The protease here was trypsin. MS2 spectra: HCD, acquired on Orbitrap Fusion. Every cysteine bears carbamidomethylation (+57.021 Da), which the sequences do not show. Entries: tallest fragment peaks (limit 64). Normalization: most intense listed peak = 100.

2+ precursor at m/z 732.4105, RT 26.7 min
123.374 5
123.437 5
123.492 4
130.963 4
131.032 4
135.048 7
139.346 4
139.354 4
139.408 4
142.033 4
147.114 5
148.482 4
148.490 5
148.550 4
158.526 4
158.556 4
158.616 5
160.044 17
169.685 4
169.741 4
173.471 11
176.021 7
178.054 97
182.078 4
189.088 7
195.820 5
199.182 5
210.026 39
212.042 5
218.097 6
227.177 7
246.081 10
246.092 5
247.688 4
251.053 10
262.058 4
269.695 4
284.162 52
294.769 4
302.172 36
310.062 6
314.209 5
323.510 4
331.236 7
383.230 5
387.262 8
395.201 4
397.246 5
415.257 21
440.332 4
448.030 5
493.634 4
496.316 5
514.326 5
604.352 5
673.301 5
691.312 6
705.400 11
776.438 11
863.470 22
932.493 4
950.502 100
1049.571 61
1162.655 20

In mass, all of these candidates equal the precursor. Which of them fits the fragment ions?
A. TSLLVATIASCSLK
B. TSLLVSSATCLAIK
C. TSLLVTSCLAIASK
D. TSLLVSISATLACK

TSLLVSSATCLAIK (B). Matched b and y fragment ions: 8 for A, 13 for B, 8 for C and 9 for D.

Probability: 0.99
Peak annotations:
* 147.11 = y(1)
* 189.09 = b(2)
* 199.18 = LL-CO internal
* 227.18 = LL internal
* 284.16 = b(3)-H2O
* 302.17 = b(3)
* 314.21 = y(3)-NH3
* 331.24 = y(3)
* 387.26 = a(4)
* 397.25 = b(4)-H2O
* 415.26 = b(4)
* 496.32 = b(5)-H2O
* 514.33 = b(5)
* 604.35 = y(5)
* 705.40 = y(6)
* 776.44 = y(7)
* 863.47 = y(8)
* 932.49 = y(9)-H2O
* 950.50 = y(9)
* 1049.57 = y(10)
* 1162.66 = y(11)